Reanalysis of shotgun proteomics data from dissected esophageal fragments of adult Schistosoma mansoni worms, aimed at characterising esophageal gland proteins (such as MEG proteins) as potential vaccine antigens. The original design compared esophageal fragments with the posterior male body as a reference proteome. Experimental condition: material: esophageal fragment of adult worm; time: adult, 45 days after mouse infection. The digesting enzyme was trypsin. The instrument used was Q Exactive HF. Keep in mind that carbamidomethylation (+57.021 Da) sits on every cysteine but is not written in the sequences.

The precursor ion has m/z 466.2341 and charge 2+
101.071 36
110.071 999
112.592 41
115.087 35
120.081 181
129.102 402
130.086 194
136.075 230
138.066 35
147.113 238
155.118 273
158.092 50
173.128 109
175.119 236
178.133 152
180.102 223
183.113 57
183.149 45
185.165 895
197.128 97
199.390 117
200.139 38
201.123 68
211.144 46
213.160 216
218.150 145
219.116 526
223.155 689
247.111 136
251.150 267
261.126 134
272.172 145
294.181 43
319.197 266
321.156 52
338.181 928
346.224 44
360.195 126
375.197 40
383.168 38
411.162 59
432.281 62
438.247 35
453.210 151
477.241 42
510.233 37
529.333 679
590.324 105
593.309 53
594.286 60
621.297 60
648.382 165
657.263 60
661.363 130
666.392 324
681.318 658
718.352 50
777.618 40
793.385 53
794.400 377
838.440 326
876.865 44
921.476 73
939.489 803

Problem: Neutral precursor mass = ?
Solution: It is 930.454 Da, since (m/z − 1.00728) × 2 gives that value.

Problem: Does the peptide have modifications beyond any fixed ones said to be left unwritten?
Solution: No, there is none to report.

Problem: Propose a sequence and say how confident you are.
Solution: HILDDYR [99%]

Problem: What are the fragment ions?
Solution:
ion	m/z
H immonium	110.071
Y immonium	136.075
y1-NH3	158.092
y1	175.119
a2	223.155
b2	251.150
y2-NH3	321.156
y2	338.181
b3-H2O	346.224
y3	453.210
b5	594.286
y5	681.318
y6	794.400
Likely interfering peptide: VIM(ox)VTGDHPITAK/3 at m/z 466.59, with y1 147.113, b2 213.160, y2 218.150, y3 319.197, b3 360.195, y4 432.281, y5 529.333, y6 666.392, y8 838.440, y9 939.489